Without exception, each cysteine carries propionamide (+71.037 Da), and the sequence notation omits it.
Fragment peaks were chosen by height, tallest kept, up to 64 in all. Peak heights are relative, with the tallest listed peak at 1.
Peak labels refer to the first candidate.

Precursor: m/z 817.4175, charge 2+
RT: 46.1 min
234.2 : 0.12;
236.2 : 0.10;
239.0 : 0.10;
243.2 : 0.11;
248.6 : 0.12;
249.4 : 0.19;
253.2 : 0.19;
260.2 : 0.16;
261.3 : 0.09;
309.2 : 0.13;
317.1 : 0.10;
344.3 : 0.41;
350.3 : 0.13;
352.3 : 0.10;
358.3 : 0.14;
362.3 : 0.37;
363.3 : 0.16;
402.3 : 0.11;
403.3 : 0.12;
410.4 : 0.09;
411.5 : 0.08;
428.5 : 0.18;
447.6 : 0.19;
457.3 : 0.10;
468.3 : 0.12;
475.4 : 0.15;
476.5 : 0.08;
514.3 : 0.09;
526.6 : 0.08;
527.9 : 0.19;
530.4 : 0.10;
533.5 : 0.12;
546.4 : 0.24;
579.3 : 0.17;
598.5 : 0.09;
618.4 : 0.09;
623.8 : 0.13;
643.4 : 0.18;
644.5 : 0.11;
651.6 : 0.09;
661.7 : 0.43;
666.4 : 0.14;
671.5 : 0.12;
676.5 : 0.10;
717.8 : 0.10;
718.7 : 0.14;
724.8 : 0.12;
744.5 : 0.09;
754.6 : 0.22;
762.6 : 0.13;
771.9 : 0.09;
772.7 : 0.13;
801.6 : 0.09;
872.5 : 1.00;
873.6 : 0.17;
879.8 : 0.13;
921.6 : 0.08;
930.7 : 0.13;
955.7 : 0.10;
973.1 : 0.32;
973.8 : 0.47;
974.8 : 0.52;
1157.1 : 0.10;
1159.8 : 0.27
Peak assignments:
260.2 → y(2) +LK
872.5 → y(8)
973.8 → y(9) +T
362.3 → b(3) +PTY
661.7 → b(5) +LW
762.6 → b(6) +T
344.3 → b(3)-18
457.3 → b(4)-18
643.4 → b(5)-18
744.5 → b(6)-18
801.6 → b(7)-18
475.4 → b(4) or y(4)
718.7 → y(6) or y(12)^2
1159.8 → y(10) or b(10)
873.6 → y(8) 13C
Possible peptides: {"PTYLWTGPNENTLK": "confident"}
Modifications: none
Formula: C75H112N18O23
Explained intensity: 38%
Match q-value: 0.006
Protein: Zona pellucida-binding protein 2 (Zpbp2, Q6X786)
Residues: 67-80
Species: Mus musculus
Specificity: one end was not made by the enzyme
Order not shown by the fragments: P1-Y3, L4-W5, G7-T12, L13-K14

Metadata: Sample: Mus musculus. The sample was digested using trypsin. The fragmentation method was CID, and the measurements were made on LTQ Orbitrap Elite. Fragments were measured at unit resolution, so match them within 0.5 m/z.